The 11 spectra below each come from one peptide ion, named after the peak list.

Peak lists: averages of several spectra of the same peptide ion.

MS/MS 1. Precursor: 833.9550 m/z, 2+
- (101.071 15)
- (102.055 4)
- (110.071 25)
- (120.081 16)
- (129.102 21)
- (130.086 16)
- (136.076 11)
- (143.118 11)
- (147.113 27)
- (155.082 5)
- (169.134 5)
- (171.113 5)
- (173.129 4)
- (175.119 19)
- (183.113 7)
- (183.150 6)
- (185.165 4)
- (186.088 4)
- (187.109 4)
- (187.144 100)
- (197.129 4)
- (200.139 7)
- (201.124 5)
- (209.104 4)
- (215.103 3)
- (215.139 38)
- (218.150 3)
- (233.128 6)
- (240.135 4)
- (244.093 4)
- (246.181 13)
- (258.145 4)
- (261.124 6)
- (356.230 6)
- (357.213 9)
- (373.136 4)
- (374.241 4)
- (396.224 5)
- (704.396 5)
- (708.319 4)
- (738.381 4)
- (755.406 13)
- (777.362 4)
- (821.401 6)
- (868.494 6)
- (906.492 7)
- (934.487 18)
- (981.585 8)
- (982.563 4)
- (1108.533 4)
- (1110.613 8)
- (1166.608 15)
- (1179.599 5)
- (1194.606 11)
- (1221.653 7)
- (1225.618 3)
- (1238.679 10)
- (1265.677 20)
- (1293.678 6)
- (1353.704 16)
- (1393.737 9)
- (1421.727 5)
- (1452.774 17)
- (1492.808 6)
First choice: TIVDQELLPYVQVK plus a sodium ion in place of a proton (+21.982 Da), site not determined (very strong, 99%)
Organism: Escherichia coli
Ion assignments: 101.07 -> immonium Q, 129.10 -> y1-H2O, 130.09 -> y1-NH3, 136.08 -> immonium Y, 147.11 -> y1, 187.11 -> int. VD-CO, 187.14 -> a2, 197.13 -> b2-H2O, 215.10 -> int. VD, 215.14 -> b2, 233.13 -> int. PY-CO, 244.09 -> int. DQ, 246.18 -> y2, 261.12 -> int. PY, 356.23 -> y3-H2O, 357.21 -> y3-NH3, 374.24 -> y3, 708.32 -> b6, 821.40 -> b7, 906.49 -> a8, 934.49 -> b8, 1110.61 -> y9, 1166.61 -> a10, 1194.61 -> b10, 1221.65 -> y10-NH3, 1238.68 -> y10, 1265.68 -> a11, 1293.68 -> b11, 1353.70 -> y11, 1393.74 -> a12, 1421.73 -> b12, 1452.77 -> y12

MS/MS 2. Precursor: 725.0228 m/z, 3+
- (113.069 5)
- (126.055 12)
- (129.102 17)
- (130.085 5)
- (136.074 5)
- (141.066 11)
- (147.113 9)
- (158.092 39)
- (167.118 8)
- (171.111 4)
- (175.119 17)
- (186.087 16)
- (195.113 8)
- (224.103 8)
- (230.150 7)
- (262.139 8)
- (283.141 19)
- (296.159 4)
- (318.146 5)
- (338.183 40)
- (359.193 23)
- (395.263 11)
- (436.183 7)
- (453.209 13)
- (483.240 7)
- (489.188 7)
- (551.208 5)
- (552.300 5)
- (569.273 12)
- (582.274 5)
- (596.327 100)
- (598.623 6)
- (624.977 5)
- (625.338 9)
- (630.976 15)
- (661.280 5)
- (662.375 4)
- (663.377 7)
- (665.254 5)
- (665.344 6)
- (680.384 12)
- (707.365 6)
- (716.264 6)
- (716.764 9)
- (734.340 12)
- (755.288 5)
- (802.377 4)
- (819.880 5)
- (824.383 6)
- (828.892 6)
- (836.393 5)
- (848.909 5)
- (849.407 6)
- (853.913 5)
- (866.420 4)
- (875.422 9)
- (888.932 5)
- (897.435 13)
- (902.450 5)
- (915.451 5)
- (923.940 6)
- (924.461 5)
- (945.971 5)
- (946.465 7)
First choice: NAPPPTKPVETQTQSTVPDK, carrying a potassium ion in place of a proton (+37.956 Da) at an undetermined site (strong, 90%)
Organism: Escherichia coli
Ion assignments: 129.10 -> y1-H2O, 130.09 -> y1-NH3, 147.11 -> y1, 158.09 -> a2, 186.09 -> b2, 262.14 -> y2, 283.14 -> b3, 296.16 -> int. PPT, 359.19 -> y3, 630.98 -> y17+++, 734.34 -> y13++, 848.91 -> y15++, 849.41 -> b16-H2O++, 888.93 -> y16-NH3++, 897.44 -> y16++, 945.97 -> y17++, 946.47 -> y17++ M+1

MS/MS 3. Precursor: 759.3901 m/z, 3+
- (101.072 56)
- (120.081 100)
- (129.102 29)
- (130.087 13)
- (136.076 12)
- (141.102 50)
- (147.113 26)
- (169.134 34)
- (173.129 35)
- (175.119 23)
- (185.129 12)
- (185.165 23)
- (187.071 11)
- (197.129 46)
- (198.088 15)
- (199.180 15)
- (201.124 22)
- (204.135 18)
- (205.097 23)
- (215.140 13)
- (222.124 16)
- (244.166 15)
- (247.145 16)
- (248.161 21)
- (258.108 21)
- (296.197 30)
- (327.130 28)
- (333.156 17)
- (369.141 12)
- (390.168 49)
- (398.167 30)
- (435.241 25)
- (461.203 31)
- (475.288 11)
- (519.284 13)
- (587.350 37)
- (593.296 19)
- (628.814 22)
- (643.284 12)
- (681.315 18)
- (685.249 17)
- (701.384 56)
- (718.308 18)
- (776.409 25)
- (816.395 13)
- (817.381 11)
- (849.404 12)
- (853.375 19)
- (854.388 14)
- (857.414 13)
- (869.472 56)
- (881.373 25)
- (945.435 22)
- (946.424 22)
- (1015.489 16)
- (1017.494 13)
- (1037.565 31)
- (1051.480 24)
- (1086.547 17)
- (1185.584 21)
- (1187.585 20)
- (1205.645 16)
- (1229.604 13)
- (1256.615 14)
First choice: FGQGE[Carboxy]AAPVVAPAPAPAPEVQTK (strong, 90%)
Modifications: carboxylation on E5; Formula: C102H158N26O33; Organism: Escherichia coli
Ion assignments: 101.07 -> immonium Q, 120.08 -> immonium F, 129.10 -> y1-H2O, 130.09 -> y1-NH3, 147.11 -> y1, 205.10 -> b2, 248.16 -> y2, 296.20 -> int. PVV, 333.16 -> b3, 435.24 -> y8++, 475.29 -> y4, 519.28 -> y10++, 701.38 -> y6, 869.47 -> y8, 1037.57 -> y10, 1205.65 -> y12

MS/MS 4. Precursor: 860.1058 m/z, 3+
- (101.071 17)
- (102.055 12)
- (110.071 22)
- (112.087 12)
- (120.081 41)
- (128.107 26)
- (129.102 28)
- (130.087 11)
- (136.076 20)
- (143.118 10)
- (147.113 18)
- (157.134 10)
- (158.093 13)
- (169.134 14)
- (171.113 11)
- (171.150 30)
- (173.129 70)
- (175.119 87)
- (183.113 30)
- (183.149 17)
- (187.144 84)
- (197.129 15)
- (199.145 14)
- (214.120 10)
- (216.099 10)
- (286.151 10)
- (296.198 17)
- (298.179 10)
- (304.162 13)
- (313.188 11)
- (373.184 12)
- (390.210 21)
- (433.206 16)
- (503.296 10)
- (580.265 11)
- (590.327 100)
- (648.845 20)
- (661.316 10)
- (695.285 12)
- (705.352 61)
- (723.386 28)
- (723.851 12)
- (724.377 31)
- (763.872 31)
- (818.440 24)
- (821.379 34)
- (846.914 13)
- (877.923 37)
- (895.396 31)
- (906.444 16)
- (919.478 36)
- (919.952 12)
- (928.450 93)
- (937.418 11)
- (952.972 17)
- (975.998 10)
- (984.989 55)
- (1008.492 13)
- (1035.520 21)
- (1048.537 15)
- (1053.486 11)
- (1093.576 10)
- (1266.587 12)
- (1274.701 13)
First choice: M[Oxidation]QRVTITLDDDLLETLDSLSQR (strong, 90%)
Modifications: oxidation on M1; Formula: C107H184N30O41S; Organism: Escherichia coli
Ion assignments: 101.07 -> immonium Q, 102.06 -> immonium E, 112.09 -> immonium R-NH3, 158.09 -> y1-NH3, 175.12 -> y1, 286.15 -> y2-NH3, 373.18 -> y3-NH3, 390.21 -> y3, 503.30 -> y4, 590.33 -> y5, 705.35 -> y6, 818.44 -> y7, 919.48 -> y8, 1048.54 -> y9, 1274.70 -> y11

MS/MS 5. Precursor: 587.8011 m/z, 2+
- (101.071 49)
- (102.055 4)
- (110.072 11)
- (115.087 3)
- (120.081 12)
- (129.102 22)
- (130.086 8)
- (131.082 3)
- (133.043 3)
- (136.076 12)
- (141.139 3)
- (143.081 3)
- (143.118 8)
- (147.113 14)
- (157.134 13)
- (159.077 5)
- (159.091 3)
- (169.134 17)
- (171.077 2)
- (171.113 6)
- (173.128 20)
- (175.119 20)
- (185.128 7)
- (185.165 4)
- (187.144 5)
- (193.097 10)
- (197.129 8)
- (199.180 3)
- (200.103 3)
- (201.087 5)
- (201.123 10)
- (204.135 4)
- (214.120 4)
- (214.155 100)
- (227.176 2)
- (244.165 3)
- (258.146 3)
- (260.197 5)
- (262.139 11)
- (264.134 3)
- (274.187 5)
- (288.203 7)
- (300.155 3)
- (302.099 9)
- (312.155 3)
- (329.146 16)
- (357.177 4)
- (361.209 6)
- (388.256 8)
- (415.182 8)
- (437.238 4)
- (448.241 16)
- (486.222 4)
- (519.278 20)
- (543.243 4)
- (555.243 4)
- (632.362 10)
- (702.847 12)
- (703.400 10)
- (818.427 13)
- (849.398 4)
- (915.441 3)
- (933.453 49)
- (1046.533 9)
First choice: [Carbamidomethyl]-ALDDAIASVDK (very strong, 99%)
Modifications: carbamidomethylation on the N-terminus; Formula: C49H83N13O20; Organism: Escherichia coli
Ion assignments: 101.07 -> a1, 129.10 -> y1-H2O, 130.09 -> y1-NH3, 131.08 -> int. AS-CO, 147.11 -> y1, 157.13 -> int. AI-CO, 159.08 -> int. AS, 185.13 -> int. AI, 214.16 -> a2, 258.15 -> int. ASV, 262.14 -> y2, 300.16 -> int. DAI, 302.10 -> int. DDA, 357.18 -> b3, 361.21 -> y3, 415.18 -> int. LDDA, 448.24 -> y4, 519.28 -> y5, 543.24 -> b5, 632.36 -> y6, 703.40 -> y7, 818.43 -> y8, 915.44 -> y9-H2O, 933.45 -> y9, 1046.53 -> y10

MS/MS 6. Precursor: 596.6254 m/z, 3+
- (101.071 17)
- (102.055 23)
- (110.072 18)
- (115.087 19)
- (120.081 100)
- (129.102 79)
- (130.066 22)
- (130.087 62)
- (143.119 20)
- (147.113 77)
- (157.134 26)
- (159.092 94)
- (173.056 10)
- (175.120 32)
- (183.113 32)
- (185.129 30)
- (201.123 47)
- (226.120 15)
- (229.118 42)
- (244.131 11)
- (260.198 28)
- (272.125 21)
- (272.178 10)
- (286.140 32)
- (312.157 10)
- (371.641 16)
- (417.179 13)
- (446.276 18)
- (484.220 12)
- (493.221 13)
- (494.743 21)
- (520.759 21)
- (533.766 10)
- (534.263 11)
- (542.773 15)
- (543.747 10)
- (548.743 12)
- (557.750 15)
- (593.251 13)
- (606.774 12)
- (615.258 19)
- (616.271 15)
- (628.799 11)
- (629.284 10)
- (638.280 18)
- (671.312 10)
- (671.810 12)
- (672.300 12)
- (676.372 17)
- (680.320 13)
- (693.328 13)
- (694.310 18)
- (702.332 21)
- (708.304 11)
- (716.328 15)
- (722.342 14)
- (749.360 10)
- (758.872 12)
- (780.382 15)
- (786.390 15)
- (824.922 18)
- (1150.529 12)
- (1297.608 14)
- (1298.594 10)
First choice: IDGVFGDTAVVTEWLK and a potassium ion in place of a proton (+37.956 Da), position not fixed by the fragments (very strong, 99%)
Organism: Escherichia coli
Ion assignments: 102.06 -> immonium E, 120.08 -> immonium F, 129.10 -> y1-H2O, 130.09 -> y1-NH3, 147.11 -> y1, 159.09 -> immonium W, 173.06 -> int. DG, 201.12 -> a2, 229.12 -> b2, 260.20 -> y2, 272.13 -> int. DGV, 286.14 -> b3, 417.18 -> int. TEW, 446.28 -> y3, 628.80 -> y11++, 676.37 -> y5, 693.33 -> y12-H2O++, 702.33 -> y12++, 780.38 -> y14++

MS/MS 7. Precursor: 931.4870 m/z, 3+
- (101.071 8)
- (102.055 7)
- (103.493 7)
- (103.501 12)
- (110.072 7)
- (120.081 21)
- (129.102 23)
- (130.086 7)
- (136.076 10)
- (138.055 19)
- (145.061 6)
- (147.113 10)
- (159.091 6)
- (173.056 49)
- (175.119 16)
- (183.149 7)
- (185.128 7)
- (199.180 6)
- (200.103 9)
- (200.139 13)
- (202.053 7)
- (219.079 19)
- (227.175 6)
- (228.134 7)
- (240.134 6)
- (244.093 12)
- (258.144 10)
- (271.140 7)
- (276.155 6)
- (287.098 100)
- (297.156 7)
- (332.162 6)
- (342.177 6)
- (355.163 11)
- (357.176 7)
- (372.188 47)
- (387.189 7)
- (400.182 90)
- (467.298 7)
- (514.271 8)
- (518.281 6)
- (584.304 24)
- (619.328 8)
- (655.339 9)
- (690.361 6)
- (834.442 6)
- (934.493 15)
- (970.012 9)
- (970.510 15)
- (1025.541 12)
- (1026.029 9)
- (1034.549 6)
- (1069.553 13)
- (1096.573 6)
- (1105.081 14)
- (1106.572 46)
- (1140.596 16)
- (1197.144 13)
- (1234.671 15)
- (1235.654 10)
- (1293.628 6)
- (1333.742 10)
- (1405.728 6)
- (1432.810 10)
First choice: [Carbamyl]-ENIIAAAQAGASGYVVKPFTAATLEEK (very strong, 99%)
Modifications: carbamylation on the N-terminus; Formula: C124H198N32O41; Organism: Escherichia coli
Ion assignments: 101.07 -> immonium Q, 102.06 -> immonium E, 120.08 -> immonium F, 129.10 -> y1-H2O, 130.09 -> y1-NH3, 136.08 -> immonium Y, 145.06 -> a1, 147.11 -> y1, 173.06 -> b1, 185.13 -> int. IA, 199.18 -> int. II-CO, 200.10 -> int. AQ, 200.14 -> int. NI-CO, 227.18 -> int. II, 228.13 -> int. NI, 258.14 -> y2-H2O, 271.14 -> int. AAQ, 276.16 -> y2, 287.10 -> b2, 342.18 -> int. AAAQ, 372.19 -> a3, 387.19 -> y3-H2O, 400.18 -> b3, 518.28 -> y4, 584.30 -> b5, 619.33 -> y5, 655.34 -> b6, 690.36 -> y6, 934.49 -> y18++, 970.01 -> y19++, 970.51 -> y19++ M+1, 1069.55 -> y21++, 1096.57 -> y22-NH3++, 1105.08 -> y22++, 1106.57 -> y10, 1197.14 -> y24++, 1234.67 -> y11, 1235.65 -> y11 M+1, 1333.74 -> y12, 1432.81 -> y13

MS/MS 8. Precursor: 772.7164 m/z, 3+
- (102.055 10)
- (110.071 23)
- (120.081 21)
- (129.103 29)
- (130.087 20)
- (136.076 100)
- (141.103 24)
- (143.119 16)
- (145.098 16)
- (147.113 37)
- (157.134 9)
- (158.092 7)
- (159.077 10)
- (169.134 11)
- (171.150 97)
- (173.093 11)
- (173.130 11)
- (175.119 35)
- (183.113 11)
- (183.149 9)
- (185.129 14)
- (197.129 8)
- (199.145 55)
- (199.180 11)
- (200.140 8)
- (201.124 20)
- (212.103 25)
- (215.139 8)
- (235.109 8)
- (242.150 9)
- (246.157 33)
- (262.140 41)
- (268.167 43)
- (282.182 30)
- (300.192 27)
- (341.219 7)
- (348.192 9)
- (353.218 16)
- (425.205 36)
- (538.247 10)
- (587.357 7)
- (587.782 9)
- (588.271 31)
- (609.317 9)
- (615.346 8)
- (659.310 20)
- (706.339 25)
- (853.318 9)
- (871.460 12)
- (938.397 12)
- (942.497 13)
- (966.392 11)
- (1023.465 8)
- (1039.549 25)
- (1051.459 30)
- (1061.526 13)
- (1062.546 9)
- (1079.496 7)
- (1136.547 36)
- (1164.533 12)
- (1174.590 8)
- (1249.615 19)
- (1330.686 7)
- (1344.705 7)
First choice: VVTAPTNGAC[Phospho]GIIPAVLAYYDK (very strong, 99%)
Modifications: phosphorylation on C10; Formula: C102H163N24O33PS
Ion assignments: 129.10 -> y1-H2O, 130.09 -> y1-NH3, 136.08 -> immonium Y, 145.10 -> int. TA-CO, 147.11 -> y1, 157.13 -> int. LA-CO, 171.15 -> a2, 173.09 -> int. TA, 173.13 -> int. VT-CO, 183.11 -> int. VT-H2O, 185.13 -> int. LA, 199.15 -> b2, 201.12 -> int. VT, 235.11 -> int. AY, 262.14 -> y2, 268.17 -> int. PAV, 282.18 -> b3-H2O, 300.19 -> b3, 348.19 -> int. LAY, 353.22 -> b4-H2O, 425.21 -> y3, 588.27 -> y4, 615.35 -> int. PAVLAY, 659.31 -> y5, 871.46 -> y7, 942.50 -> y8, 1039.55 -> y9

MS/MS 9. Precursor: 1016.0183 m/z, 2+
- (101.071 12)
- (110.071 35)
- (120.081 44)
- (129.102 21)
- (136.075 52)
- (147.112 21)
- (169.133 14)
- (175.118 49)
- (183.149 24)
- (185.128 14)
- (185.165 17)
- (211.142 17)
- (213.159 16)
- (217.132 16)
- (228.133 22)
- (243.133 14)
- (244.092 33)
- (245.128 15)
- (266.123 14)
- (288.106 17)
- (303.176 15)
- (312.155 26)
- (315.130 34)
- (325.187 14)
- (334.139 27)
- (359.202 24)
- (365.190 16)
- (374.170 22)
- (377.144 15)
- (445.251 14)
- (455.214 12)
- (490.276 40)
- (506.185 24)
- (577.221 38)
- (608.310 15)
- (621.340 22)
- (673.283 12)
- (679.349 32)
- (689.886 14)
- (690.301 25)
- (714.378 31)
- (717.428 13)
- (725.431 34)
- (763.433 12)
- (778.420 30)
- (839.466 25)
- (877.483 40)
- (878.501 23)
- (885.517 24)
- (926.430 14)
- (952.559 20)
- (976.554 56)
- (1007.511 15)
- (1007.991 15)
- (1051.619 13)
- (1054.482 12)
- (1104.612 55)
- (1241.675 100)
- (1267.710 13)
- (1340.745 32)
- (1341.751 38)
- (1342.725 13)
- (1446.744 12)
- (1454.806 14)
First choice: DFNEALVHQ[Deamidated]VVVAYAAGAR (very strong, 99%)
Modifications: deamidation on Q9; Formula: C91H139N25O28; Organism: Escherichia coli
Ion assignments: 110.07 -> immonium H, 120.08 -> immonium F, 136.08 -> immonium Y, 175.12 -> y1, 303.18 -> y3, 315.13 -> int. NEA, 377.14 -> b3, 445.25 -> y5, 506.19 -> b4, 577.22 -> b5, 608.31 -> y6, 673.28 -> b6-NH3, 679.35 -> y7, 690.30 -> b6, 763.43 -> y15++, 778.42 -> y8, 877.48 -> y9, 926.43 -> b8, 976.55 -> y10, 1007.51 -> precursor-NH3++, 1454.81 -> y14

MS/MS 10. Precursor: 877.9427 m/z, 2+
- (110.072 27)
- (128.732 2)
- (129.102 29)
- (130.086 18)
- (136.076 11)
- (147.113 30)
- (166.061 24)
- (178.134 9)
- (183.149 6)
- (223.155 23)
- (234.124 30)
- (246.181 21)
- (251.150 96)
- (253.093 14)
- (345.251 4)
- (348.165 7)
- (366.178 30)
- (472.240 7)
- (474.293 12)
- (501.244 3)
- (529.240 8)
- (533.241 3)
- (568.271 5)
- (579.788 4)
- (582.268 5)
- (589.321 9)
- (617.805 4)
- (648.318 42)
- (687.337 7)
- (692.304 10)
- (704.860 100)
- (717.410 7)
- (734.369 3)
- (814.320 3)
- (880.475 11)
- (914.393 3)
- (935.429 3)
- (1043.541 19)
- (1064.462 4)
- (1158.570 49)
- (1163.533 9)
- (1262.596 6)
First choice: M[Oxidation]AKLHDYYKDEVVK (very strong, 99%)
Modifications: oxidation on M1; Formula: C79H123N19O24S; Organism: Escherichia coli
Ion assignments: 110.07 -> immonium H, 129.10 -> y1-H2O, 130.09 -> y1-NH3, 136.08 -> immonium Y, 147.11 -> y1, 223.16 -> int. LH-CO, 246.18 -> y2, 251.15 -> int. LH, 253.09 -> int. HD, 345.25 -> y3, 366.18 -> int. LHD, 472.24 -> int. KDEV, 474.29 -> y4, 529.24 -> int. LHDY, 579.79 -> y9++, 589.32 -> y5, 648.32 -> y10++, 704.86 -> y11++, 717.41 -> y6, 880.48 -> y7, 1043.54 -> y8, 1158.57 -> y9

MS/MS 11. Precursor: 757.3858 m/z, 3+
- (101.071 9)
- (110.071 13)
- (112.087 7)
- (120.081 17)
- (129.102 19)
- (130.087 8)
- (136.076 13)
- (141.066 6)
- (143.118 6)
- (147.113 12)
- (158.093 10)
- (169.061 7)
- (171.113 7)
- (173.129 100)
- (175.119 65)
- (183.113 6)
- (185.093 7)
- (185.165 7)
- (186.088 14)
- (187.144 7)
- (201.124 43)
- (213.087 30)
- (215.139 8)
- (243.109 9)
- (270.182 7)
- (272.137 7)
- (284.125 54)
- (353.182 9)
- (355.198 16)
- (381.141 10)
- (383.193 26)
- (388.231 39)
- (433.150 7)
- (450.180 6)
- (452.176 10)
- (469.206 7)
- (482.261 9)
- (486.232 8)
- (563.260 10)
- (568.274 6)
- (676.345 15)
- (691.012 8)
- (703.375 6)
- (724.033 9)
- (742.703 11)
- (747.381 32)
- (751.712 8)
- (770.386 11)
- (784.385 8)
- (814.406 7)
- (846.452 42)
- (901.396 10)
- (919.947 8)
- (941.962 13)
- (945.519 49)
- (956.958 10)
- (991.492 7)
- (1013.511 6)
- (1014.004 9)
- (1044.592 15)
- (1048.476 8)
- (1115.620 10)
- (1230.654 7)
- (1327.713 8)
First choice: TVINQVTYLPIASEVTDVNR, carrying a potassium ion in place of a proton (+37.956 Da) at an undetermined site (strong, 90%)
Organism: Escherichia coli
Ion assignments: 101.07 -> immonium Q, 112.09 -> immonium R-NH3, 136.08 -> immonium Y, 158.09 -> y1-NH3, 173.13 -> a2, 175.12 -> y1, 183.11 -> b2-H2O, 201.12 -> b2, 272.14 -> y2-NH3, 388.23 -> y3, 486.23 -> y4-NH3, 703.38 -> y6, 751.71 -> precursor-NH3+++

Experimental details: Biological source: Escherichia coli. Fragmentation type: HCD.